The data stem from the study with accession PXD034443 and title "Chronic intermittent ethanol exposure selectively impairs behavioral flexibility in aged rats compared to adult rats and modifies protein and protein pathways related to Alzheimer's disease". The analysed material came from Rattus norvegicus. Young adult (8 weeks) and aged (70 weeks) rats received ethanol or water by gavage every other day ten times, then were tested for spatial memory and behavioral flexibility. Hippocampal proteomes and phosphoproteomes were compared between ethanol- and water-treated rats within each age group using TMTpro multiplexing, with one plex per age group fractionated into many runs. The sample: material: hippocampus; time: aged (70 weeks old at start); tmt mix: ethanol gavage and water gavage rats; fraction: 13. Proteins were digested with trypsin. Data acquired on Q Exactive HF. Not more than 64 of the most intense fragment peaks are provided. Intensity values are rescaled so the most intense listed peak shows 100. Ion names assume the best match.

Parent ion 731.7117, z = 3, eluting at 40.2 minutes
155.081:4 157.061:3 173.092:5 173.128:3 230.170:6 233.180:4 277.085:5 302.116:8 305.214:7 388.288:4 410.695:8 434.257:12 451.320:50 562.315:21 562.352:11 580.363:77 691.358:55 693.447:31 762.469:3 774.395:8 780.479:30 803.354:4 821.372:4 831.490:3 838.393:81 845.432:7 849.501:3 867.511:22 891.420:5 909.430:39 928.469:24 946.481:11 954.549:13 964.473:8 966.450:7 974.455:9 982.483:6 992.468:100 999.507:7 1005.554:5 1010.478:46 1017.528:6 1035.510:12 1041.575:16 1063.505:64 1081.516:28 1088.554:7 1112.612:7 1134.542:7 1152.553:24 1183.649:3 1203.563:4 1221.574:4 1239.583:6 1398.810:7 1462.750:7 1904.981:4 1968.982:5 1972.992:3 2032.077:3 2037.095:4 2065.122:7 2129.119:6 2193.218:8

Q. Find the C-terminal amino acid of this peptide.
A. Lysine, written K.

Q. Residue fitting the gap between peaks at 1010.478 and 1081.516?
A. The residue matching the gap of 71.038 is alanine (A), residue mass 71.037.

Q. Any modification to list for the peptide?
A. Yes. To report: a TMTpro tag on the N-terminus, oxidation on M4 and a TMTpro tag on K15.

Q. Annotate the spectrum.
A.
| m/z | ion |
|---|---|
| 451.320 | y1 |
| 580.363 | y2 |
| 693.447 | y3 |
| 780.479 | y4 |
| 867.511 | y5 |
| 954.549 | y6 |
| 1041.575 | y7 |
| 1112.612 | y8 |
| 1183.649 | y9 |
| 434.257 | b1 |
| 562.315 | b2 |
| 691.358 | b3 |
| 838.393 | b4 |
| 909.430 | b5 |
| 1010.478 | b6 |
| 1081.516 | b7 |
| 1152.553 | b8 |
| 1239.583 | b9 |
| 562.352 | y2-18 |
| 762.469 | y4-18 |
| 849.501 | y5-18 |
| 774.395 | b4-64 |
| 821.372 | b4-17 |
| 845.432 | b5-64 |
| 891.420 | b5-18 |
| 946.481 | b6-64 |
| 992.468 | b6-18 |
| 1063.505 | b7-18 |
| 1088.554 | b8-64 |
| 1134.542 | b8-18 |
| 1221.574 | b9-18 |
| 982.483 | a6 |
| 155.081 | internal AT-18 |
| 173.092 | internal AT |
| 277.085 | internal EM(ox) |
| 305.214 | tag ion |

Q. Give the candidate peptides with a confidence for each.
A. (tmtpro)-EQEM(ox)ATAASSSSLEK(tmtpro)
Match confidence: 99%